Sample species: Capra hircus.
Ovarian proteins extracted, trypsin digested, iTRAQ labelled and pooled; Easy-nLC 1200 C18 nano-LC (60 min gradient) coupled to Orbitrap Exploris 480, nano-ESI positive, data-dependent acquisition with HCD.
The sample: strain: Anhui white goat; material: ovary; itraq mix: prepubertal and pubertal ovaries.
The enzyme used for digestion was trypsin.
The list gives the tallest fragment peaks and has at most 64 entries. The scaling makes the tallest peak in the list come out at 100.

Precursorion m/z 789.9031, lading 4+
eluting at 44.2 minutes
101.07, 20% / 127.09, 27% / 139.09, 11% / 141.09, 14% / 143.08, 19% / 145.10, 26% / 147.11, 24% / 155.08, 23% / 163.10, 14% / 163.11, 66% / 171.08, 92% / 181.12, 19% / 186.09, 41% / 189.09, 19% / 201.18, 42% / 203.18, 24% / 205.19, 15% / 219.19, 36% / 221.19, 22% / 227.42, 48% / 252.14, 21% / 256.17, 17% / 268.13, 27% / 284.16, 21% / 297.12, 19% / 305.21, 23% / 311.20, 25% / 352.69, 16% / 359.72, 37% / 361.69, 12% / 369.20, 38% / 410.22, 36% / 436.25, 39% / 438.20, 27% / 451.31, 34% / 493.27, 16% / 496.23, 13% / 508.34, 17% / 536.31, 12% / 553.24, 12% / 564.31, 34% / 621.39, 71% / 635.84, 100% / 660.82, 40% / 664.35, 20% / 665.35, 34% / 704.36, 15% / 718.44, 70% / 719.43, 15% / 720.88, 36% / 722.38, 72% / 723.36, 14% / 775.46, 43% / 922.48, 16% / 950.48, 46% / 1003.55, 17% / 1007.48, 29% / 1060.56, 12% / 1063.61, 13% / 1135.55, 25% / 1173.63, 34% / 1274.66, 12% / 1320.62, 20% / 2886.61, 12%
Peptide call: [iTRAQ8plex]-MGATGPMGQQGIP[Oxidation]GIP[Oxidation]GPP[Oxidation]GPMGPP[Oxidation]GK[iTRAQ8plex]
Probability correct: 70%
Not ruled out: something unlisted (30%)
Measured neutral mass: 3155.583 Da
Interpreted peaks: {"immonium Q": 101.07, "int. GP-CO": 127.09, "int. P[Oxidation]G-CO": 143.08, "int. GP": 155.08, "int. P[Oxidation]G": 171.08, "int. GQ": 186.09, "int. P[Oxidation]GP": 268.13, "tag ion": 305.21, "y3^2": 311.20, "y4^2": 359.72, "b1": 436.25, "int. P[Oxidation]GPP[Oxidation]G": 438.20, "y1": 451.31, "b2": 493.27, "y2": 508.34, "a3": 536.31, "int. PP[Oxidation]GPMG": 553.24, "b3": 564.31, "y3": 621.39, "y10^2": 635.84, "y11^2": 664.35, "b4": 665.35, "b5-H2O": 704.36, "y4": 718.44, "y12^2": 720.88, "b5": 722.38, "y5": 775.46, "a7": 922.48, "b7": 950.48, "y7": 1003.55, "b8": 1007.48, "y8": 1060.56, "b9": 1135.55, "y9": 1173.63, "b11": 1320.62}